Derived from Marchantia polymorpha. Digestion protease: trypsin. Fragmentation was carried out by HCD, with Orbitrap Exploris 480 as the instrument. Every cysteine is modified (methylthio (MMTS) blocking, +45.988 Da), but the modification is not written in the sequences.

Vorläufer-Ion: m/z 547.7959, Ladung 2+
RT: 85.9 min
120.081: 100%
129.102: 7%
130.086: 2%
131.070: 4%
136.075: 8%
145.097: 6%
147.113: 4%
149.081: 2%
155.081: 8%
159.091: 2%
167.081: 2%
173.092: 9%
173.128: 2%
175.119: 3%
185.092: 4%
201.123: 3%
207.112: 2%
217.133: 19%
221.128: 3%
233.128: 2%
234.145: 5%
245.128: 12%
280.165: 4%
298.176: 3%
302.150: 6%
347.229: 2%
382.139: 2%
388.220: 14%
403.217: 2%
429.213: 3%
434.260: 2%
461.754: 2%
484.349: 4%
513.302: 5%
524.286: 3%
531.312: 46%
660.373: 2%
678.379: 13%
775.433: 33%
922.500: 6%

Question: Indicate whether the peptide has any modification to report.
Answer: No, nothing to report.

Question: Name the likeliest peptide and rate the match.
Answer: ATFPFPSISK 99%

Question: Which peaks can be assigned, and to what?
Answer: imm. F 120.081 | y5 531.312 | y7 775.433 | internal FP-CO 217.133 | y7++ 388.220 | y6 678.379 | internal FP 245.128 | b2 173.092 | b2-H2O 155.081 | y1-H2O 129.102 | a2 145.097 | b3-H2O 302.150 | y8 922.500 | y2 234.145 | y5-H2O 513.302 | internal PS 185.092 | y1 147.113 | internal PSI-H2O 280.165 | internal PSI 298.176 | internal SI 201.123 | internal PFPS 429.213 | y8++ 461.754 | internal SI-CO 173.128 | y3 347.229 | y1-NH3 130.086 | y4 434.260 | y6-H2O 660.373 | internal PS-H2O 167.081